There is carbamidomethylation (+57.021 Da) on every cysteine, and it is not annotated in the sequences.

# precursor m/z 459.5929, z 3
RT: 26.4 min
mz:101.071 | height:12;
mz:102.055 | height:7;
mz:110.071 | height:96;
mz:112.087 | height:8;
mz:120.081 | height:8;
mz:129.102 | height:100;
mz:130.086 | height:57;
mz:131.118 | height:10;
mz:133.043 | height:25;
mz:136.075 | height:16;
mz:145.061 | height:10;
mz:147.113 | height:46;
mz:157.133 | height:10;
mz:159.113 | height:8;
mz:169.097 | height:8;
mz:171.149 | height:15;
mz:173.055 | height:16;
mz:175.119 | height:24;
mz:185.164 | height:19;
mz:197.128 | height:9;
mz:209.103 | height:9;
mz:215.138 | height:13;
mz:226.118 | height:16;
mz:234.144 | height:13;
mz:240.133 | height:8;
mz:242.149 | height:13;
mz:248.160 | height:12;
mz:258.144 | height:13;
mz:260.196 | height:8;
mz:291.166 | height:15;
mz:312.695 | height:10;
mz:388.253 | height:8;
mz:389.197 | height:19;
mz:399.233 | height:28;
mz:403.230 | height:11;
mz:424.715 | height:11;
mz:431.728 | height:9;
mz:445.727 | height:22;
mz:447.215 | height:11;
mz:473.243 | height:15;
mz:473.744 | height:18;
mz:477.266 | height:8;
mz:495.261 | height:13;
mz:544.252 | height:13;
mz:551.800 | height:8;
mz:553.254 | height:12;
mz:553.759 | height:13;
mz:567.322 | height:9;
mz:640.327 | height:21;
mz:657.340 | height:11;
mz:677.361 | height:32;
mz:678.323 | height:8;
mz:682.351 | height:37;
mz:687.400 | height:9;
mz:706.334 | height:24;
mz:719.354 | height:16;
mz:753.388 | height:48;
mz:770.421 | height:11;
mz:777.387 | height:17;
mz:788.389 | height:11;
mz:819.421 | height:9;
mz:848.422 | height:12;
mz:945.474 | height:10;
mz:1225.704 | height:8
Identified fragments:
147.11: y1 +K
388.25: y3 +LQ
312.70: y5²⁺ +HV
399.23: b3 +RIE
567.32: b5 +PA
682.35: b6 +D
753.39: b7 +A
445.73: b8²⁺ +H
495.26: b9²⁺ +V
551.80: b10²⁺ +L
129.10: y1-H2O
130.09: y1-NH3
258.14: y2-NH3
240.13: b4-NH3²⁺
101.07: imm. Q
102.06: imm. E
110.07: imm. H
112.09: imm. R-NH3
Top hit: RIEPADAHVLQK [very high, 99%]
Molecular formula: C60H101N19O18; Theoretical neutral mass: 1375.7572 Da; Error: -0.2 ppm; Intensity explained: 46%; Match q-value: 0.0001; Source protein: N-alpha-acetyltransferase 50 (NAA50, A0A671W5F2); Protein positions: 141-152; Protein's organism: Sparus aurata; Observed mass: 1375.757 Da

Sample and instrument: The sample originates from Sparus aurata. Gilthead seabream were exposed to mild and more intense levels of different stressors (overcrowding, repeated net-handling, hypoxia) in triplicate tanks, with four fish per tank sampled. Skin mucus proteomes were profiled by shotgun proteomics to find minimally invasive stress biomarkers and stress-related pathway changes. Conditions of this sample: material: skin mucus; treatment: hypoxia. The protein sample was treated with trypsin for digestion. Instrument of acquisition: Q Exactive.